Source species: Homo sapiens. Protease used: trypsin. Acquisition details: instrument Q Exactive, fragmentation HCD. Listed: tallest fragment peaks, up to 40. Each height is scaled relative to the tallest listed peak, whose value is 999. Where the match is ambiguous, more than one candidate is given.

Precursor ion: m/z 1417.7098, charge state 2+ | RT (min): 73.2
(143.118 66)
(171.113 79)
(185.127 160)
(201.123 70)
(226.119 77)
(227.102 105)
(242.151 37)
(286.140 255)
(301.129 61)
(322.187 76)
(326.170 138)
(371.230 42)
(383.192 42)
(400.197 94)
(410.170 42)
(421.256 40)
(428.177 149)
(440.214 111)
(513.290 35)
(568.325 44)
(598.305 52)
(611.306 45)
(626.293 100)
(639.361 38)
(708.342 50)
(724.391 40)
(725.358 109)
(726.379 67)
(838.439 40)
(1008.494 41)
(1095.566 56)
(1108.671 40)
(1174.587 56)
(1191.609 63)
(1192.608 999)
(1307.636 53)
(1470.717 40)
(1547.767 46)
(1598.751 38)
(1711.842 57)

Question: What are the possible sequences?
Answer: GIDIPEVNWVLQYDPPSNASAFVHR(+10.01) (very strong, 99%)

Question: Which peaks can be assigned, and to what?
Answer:
185.13 y1
322.19 y2
421.26 y3
568.33 y4
639.36 y5
1095.57 y10
1192.61 y11
1307.64 y12
1470.72 y13
1598.75 y14
1711.84 y15
171.11 b2
286.14 b3
724.39 b7
838.44 b8
1174.59 y11-H2O
143.12 a2
227.10 internal PE
242.15 internal LQ
301.13 internal NW
326.17 internal DIP
400.20 internal VNW
440.21 internal PEVN
626.29 internal PEVNW
725.36 internal PEVNWV

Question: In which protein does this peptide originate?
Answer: ATP-dependent RNA helicase DDX55 (DDX55, Q8NHQ9), residues 331 to 355.

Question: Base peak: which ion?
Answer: m/z: 1192.608 | Ion: y11 | Description: the last 11 residues (PPSNASAFVHR), charge 1+